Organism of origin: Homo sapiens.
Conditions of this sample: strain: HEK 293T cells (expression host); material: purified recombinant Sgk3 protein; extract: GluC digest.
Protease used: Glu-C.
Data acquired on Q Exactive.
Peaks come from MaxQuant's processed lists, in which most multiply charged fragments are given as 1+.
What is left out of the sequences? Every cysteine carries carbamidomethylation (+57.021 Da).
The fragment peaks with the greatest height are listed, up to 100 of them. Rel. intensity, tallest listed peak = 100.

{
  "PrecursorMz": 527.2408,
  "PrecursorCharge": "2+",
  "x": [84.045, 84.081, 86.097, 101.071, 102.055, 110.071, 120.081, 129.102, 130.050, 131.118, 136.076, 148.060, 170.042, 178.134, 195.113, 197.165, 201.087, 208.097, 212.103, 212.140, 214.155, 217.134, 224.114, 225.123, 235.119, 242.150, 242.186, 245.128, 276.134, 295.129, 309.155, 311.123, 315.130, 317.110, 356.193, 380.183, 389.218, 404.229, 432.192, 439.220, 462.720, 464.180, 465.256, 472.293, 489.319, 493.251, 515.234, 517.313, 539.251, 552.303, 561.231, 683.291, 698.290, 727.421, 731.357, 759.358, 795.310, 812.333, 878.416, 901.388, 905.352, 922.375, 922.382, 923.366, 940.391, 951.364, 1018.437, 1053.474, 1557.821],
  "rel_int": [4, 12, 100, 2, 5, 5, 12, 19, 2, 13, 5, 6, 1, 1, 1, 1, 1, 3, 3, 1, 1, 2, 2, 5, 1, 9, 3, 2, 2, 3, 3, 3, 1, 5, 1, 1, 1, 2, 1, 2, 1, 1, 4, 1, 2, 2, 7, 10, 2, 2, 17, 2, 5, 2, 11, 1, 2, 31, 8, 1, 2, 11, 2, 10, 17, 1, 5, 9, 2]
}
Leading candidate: unknown
Neutral mass: 1052.467 Da